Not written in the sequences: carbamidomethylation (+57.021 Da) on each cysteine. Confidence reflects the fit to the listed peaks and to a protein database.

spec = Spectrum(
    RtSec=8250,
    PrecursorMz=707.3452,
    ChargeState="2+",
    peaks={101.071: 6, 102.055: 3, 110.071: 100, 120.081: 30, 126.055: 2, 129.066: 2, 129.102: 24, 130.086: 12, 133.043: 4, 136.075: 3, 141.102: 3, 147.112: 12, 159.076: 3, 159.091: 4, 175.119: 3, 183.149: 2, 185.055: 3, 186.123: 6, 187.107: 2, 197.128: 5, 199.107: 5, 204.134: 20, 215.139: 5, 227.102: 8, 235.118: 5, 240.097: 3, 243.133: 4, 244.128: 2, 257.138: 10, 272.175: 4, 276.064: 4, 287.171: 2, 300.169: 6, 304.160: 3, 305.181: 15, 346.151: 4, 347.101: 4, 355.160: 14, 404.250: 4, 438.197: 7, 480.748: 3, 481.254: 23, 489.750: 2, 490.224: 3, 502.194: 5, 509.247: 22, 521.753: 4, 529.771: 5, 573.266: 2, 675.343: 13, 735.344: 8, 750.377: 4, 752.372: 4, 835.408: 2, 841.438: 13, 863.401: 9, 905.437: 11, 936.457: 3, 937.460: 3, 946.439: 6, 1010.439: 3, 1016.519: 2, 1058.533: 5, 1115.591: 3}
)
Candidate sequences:
1) (-17.03)-QLFHPEQM(+15.99)VTGK (0.99)
Modifications: cyclisation to pyroglutamate on the N-terminus and oxidation on M8; Chemical formula: C63H96N16O19S; Calculated mass: 1412.6758 Da; Precursor mass error: +0.0 ppm; Backbone bonds with an ion: 8 of 11; Stretches of unproven order: Q1-F3, P5-E6
Annotation:
147.112  y1
204.134  y2
305.181  y3
404.250  y4
905.437  y8
521.753  y9++
509.247  b4
735.344  b6
863.401  b7
1010.439  b8
129.102  y1-H2O
130.086  y1-NH3
186.123  y2-H2O
187.107  y2-NH3
287.171  y3-H2O
841.438  y8-CH4SO
489.750  y9-CH4SO++
355.160  b3-NH3
946.439  b8-CH4SO
197.128  a2
481.254  a4
835.408  a7
675.343  parent-CH4SO++
159.076  internal-TG
199.107  internal-PE-CO
227.102  internal-PE
235.118  internal-HP
502.194  internal-PEQM(+15.99)
101.071  immonium Q
102.055  immonium E
110.071  immonium H
120.081  immonium F
Probably co-isolated: CDAEWFLGEER (2+, m/z 706.30): y1 175.119, b2 276.064, y2 304.160, b3 347.101, y4 490.224, y6 750.377, y7 936.457

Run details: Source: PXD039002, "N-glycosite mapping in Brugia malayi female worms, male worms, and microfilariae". Origin (species): Brugia malayi. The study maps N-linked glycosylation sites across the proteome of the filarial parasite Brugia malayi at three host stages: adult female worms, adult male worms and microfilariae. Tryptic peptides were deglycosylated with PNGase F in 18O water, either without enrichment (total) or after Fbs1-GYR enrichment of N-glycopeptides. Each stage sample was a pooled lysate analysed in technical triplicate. Proteins were proteolysed with trypsin. Instrument of acquisition: Q Exactive.